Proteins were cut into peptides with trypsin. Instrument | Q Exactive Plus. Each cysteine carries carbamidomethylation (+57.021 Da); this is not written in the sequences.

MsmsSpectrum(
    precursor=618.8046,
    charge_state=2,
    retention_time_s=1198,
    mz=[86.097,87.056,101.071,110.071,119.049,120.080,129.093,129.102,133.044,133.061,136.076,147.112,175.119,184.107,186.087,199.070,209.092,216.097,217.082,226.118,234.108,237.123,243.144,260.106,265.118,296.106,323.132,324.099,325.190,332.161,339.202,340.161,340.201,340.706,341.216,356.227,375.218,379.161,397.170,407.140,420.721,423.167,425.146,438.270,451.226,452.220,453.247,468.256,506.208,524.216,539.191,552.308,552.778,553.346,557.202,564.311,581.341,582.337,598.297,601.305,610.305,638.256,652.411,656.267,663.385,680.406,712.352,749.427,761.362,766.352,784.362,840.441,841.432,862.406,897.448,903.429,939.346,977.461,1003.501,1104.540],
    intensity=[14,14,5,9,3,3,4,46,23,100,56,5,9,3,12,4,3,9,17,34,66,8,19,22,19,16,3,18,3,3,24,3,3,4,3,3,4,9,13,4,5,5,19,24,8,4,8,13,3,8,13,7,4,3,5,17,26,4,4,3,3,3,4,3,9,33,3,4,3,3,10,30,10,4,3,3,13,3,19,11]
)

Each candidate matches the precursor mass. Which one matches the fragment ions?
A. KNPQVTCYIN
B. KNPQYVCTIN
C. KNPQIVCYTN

Candidate C, KNPQIVCYTN. The counts of b and y ions that match are 6 for A, 6 for B and 16 for C.

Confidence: near certain
Peaks accounted for:
133.061  y1
234.108  y2
397.170  y3
557.202  y4
656.267  y5
243.144  b2
340.201  b3
468.256  b4
581.341  b5
680.406  b6
340.706  b6^2
840.441  b7
420.721  b7^2
1003.501  b8
1104.540  b9
552.778  b9^2
216.097  y2-H2O
217.082  y2-NH3
379.161  y3-H2O
539.191  y4-H2O
638.256  y5-H2O
226.118  b2-NH3
451.226  b4-NH3
564.311  b5-NH3
663.385  b6-NH3
553.346  a5
652.411  a6
237.123  int(YT-CO)
260.106  int(VC)
265.118  int(YT)
296.106  int(CY-CO)
324.099  int(CY)
339.202  int(PQI)
340.161  int(NPQ)
341.216  int(QIV)
407.140  int(CYT-H2O)
423.167  int(VCY)
425.146  int(CYT)
438.270  int(PQIV)
453.247  int(NPQI)
524.216  int(VCYT)
598.297  int(PQIVC)
761.362  int(PQIVCY)
86.097  imm L/I
87.056  imm N
101.071  imm Q
133.044  imm C(cam)
136.076  imm Y